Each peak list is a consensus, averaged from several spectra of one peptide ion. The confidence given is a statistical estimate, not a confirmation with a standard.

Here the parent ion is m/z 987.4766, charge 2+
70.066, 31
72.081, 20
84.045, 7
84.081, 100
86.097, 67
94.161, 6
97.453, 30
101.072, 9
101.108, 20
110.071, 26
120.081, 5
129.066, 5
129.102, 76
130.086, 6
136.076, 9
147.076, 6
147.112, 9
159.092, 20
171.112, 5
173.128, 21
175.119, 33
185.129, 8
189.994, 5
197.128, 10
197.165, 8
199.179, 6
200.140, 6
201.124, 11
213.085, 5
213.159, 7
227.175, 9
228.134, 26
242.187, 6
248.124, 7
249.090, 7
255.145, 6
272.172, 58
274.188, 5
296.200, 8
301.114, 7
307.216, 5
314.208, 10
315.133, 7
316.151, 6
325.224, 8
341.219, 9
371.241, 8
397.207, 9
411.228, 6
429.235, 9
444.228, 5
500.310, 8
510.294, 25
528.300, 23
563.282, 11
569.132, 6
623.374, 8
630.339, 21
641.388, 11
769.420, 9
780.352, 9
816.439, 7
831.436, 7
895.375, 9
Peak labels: 70.066 imm P | 72.081 imm V | 84.045 imm E-H2O | 84.081 imm K-NH3 | 86.097 imm L/I | 101.072 imm Q | 101.108 a1 | 120.081 imm F | 136.076 imm Y | 175.119 y1 | 242.187 b2 | 255.145 y2-NH3 | 272.172 y2 | 325.224 b3-CH4SO | 371.241 y3 | 630.339 y5 | 816.439 y7
Top hit: KLM(+15.99)TEFNYN(+0.98)SVMQVPR (favoured, 65%); KLM(+15.99)TEFN(+0.98)YNSVMQVPR (outside chance, 25%)
Positional isomers that this scan does not fully resolve.
From protein: Large ribosomal subunit protein uL5 (rplE, P62399)
Position in protein: 15-30
Species: Escherichia coli

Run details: Sample: Escherichia coli. Precursors were fragmented using HCD.